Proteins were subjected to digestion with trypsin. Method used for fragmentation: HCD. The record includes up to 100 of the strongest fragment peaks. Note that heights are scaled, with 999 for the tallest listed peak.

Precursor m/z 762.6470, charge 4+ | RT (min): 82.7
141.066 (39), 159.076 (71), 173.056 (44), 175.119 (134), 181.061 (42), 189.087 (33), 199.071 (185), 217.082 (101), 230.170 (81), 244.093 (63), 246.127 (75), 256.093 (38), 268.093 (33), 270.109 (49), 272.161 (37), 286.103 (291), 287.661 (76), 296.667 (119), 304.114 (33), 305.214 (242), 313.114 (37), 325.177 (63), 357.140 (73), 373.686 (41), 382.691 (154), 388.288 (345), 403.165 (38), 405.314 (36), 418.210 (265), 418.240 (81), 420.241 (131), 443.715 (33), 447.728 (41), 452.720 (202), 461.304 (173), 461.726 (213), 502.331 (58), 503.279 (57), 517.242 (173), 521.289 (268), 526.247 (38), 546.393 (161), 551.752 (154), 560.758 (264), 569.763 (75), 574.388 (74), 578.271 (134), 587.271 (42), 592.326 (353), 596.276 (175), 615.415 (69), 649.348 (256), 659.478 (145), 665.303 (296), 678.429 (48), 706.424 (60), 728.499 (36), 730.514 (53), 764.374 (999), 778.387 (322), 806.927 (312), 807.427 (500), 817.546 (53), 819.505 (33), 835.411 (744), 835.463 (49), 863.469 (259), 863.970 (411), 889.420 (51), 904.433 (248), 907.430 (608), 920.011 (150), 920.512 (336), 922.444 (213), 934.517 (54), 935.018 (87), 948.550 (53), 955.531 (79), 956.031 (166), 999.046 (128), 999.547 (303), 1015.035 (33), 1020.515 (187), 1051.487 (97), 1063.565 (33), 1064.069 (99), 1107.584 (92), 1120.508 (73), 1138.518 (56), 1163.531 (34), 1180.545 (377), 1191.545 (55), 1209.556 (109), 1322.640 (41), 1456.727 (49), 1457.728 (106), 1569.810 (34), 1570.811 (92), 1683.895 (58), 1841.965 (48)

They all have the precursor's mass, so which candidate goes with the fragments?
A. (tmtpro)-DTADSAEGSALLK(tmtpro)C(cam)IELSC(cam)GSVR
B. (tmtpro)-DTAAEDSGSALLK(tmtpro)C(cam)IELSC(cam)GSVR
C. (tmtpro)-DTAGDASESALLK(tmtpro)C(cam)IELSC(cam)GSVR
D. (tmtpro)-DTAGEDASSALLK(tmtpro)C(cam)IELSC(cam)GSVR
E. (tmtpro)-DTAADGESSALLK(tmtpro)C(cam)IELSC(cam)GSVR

It's C: (tmtpro)-DTAGDASESALLK(tmtpro)C(cam)IELSC(cam)GSVR. b and y ions that find a matching peak: 21 for A, 21 for B, 26 for C, 22 for D and 22 for E.

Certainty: 0.99
Peak assignments: 764.374: b5, 835.411: b6, 907.430: y8, 807.427: y11++ isotope, 863.970: y12++ isotope, 1180.545: y10, 592.326: b3, 778.387: y7, 806.927: y11++, 665.303: y6, 286.103: int SES-H2O, 521.289: b2, 863.469: y12++, 649.348: b4, 904.433: b7-H2O, 305.214: cleaved tag, 922.444: b7, 1020.515: y9, 199.071: int SE-H2O, 956.031: y14++ isotope, 546.393: int LK(tmtpro), 920.011: y13++, 659.478: int LLK(tmtpro), 578.271: y5, 175.119: y1, 420.241: b1, 999.046: y15++, 1209.556: b10, 217.082: int SE, 1051.487: b8, 935.018: b13++ isotope, 418.240: y4, 955.531: y14++, 1120.508: b9-H2O, 159.076: int AS, 244.093: int AGD, 706.424: int LK(tmtpro)C(cam), 503.279: b2-H2O, 1138.518: b9, 1191.545: b10-H2O, 934.517: b13++, 730.514: int ALLK(tmtpro), 889.420: y8-H2O, 835.463: int K(tmtpro)C(cam)IE, 173.056: int GD, 1322.640: b11, 141.066: int AS-H2O, 403.165: int C(cam)IE, 272.161: int SAL, 1063.565: y16++, 304.114: int SES, 189.087: int SE-CO, 819.505: int LLK(tmtpro)C(cam)